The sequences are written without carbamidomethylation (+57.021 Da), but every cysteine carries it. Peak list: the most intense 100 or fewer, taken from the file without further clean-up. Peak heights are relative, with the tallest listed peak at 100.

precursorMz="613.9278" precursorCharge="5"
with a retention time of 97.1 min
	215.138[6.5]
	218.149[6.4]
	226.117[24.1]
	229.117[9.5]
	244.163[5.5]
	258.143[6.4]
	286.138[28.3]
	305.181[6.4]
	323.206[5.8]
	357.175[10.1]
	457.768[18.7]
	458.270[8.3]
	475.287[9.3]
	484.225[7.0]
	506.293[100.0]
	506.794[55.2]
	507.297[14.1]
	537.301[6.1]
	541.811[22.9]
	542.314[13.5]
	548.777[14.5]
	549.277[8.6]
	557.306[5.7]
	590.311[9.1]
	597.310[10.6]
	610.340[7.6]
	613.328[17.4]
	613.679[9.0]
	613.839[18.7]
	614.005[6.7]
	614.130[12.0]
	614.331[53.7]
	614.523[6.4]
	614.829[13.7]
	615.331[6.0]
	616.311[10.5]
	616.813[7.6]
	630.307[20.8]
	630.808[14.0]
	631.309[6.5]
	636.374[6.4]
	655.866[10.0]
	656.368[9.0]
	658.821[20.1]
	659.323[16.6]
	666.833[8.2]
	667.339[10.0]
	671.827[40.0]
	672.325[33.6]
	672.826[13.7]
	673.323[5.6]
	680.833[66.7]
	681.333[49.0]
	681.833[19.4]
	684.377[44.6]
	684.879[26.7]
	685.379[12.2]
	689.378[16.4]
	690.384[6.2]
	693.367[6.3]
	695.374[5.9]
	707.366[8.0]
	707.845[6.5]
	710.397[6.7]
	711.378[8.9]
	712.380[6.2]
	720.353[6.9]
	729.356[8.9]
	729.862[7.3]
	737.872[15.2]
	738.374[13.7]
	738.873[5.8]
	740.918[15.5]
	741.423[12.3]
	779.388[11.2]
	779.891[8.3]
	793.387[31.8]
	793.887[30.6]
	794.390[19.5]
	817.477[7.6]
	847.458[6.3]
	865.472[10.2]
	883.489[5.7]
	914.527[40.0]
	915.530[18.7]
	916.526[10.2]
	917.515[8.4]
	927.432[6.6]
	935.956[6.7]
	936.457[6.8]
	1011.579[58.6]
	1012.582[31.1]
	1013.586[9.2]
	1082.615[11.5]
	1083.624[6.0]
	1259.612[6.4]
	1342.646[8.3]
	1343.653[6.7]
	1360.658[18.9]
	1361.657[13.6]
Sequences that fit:
1. FAQHLLDRDYTPQIGDIAPPKVDVASAK [99%]
Formula: C138H217N37O42 | Calculated monoisotopic mass: 3064.5982 Da | Precursor mass error: +1.4 ppm | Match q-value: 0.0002 | Precursor neutral mass: 3064.603 Da | Order taken from the database: F1-H4, D7-D9, V24-A25, A27-K28
Peaks accounted for: 506.293 [y10++], 680.833 [b11++], 1011.579 [y10], 506.794 [y10++ 13C], 681.333 [b11++ 13C], 684.377 [y14++], 671.827 [b11-H2O++], 914.527 [y9], 672.325 [b11-H2O++ 13C], 793.387 [b13++], 1012.582 [y10 13C], 793.887 [b13++ 13C], 286.138 [internal-IGD], 684.879 [y14++ 13C], 226.117 [internal-PQ], 541.811 [y11++], 630.307 [b10++], 794.390 [b13++ 13C2], 681.833 [b11++ 13C2], 1360.658 [b11], 915.530 [y9 13C], 457.768 [y9++], 689.378 [y7], 740.918 [y15++], 548.777 [b9++], 507.297 [y10++ 13C2], 630.808 [b10++ 13C], 672.826 [b11-H2O++ 13C2], 1361.657 [b11 13C], 542.314 [y11++ 13C], 741.423 [y15++ 13C], 685.379 [y14++ 13C2], 1082.615 [y11], 597.310 [b5], 916.526 [y9 13C2], 357.175 [internal-GDIA], 655.866 [y13++], 229.117 [internal-LD], 475.287 [y5], 1013.586 [y10 13C2], 590.311 [y6], 656.368 [y13++ 13C], 729.356 [b12++], 549.277 [b9++ 13C], 1342.646 [b11-H2O], 458.270 [y9++ 13C], 817.477 [y8], 729.862 [b12++ 13C], 484.225 [b4], 720.353 [b12-H2O++], 936.457 [b16++ 13C], 935.956 [b16++], 1343.653 [b11-H2O 13C], 710.397 [b6], 927.432 [b16-NH3++], 631.309 [b10++ 13C2], 218.149 [y2], 258.143 [internal-VAS], 305.181 [y3], 1259.612 [b10], 693.367 [b6-NH3], 690.384 [y7 13C], 537.301 [internal-PPKVD], 1083.624 [y11 13C], 323.206 [internal-PPK], 673.323 [b11-H2O++ 13C3]

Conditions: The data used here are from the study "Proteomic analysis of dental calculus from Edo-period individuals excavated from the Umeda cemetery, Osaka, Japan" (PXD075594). The sample: organism: Homo sapiens; material: dental calculus (archaeological). The digest was prepared with trypsin. Mass spectrometer: Q Exactive Plus. Fragmentation method: HCD.